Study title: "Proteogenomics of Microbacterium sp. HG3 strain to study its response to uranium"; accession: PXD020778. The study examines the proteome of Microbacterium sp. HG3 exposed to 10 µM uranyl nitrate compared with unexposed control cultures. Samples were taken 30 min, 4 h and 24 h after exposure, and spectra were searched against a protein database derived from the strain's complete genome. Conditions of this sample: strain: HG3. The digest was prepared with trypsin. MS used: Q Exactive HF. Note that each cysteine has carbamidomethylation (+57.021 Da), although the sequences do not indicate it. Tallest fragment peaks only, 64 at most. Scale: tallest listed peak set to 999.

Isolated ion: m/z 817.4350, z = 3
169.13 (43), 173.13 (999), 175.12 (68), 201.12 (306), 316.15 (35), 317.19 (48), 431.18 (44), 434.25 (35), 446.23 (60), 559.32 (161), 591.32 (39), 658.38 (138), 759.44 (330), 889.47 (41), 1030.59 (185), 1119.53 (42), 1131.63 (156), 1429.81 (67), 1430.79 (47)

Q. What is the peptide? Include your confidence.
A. SIDDPVASHVANLTGTLTVLEAAR
How sure: 0.99

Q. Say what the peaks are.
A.
| m/z | ion |
|---|---|
| 173.13 | a2 |
| 175.12 | y1 |
| 201.12 | b2 |
| 316.15 | b3 |
| 317.19 | y3 |
| 431.18 | b4 |
| 446.23 | y4 |
| 559.32 | y5 |
| 658.38 | y6 |
| 759.44 | y7 |
| 1030.59 | y10 |
| 1131.63 | y11 |
| 1429.81 | y14 |

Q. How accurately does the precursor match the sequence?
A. We calculate m/z 817.4344, so the error is +0.8 ppm.